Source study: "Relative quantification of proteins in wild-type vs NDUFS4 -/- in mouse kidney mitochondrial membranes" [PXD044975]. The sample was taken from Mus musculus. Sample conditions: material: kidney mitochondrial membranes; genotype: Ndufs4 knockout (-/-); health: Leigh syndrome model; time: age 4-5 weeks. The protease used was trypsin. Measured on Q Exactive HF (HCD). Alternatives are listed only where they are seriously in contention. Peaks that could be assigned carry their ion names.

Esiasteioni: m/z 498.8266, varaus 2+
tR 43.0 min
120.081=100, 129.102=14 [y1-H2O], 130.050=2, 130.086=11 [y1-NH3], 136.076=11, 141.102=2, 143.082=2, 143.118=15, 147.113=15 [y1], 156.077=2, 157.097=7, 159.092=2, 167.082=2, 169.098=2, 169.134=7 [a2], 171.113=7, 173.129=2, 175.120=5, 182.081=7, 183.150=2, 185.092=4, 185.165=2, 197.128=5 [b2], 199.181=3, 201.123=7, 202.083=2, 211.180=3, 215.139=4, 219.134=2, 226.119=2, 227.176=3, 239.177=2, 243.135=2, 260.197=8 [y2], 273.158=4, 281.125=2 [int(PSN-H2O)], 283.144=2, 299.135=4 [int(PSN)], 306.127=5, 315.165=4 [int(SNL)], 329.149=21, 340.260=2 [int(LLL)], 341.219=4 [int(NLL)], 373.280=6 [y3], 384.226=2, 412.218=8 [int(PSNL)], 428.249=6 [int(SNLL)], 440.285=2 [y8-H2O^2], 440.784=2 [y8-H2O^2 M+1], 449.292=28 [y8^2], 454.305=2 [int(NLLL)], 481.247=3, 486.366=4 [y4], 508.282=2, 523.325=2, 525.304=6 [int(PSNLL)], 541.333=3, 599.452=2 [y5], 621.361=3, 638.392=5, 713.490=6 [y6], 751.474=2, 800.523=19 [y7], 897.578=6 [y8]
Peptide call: VPSNLLLLK, probability 0.99
Molecular formula: C47H85N11O12 | Theoretical neutral mass: 995.6379 Da | Precursor error: +0.7 ppm | Explained intensity: 40% | Bonds covered: 8 of 8 | Taxon: Mus musculus | Neutral mass: 995.639 Da | Stretches of unproven order: none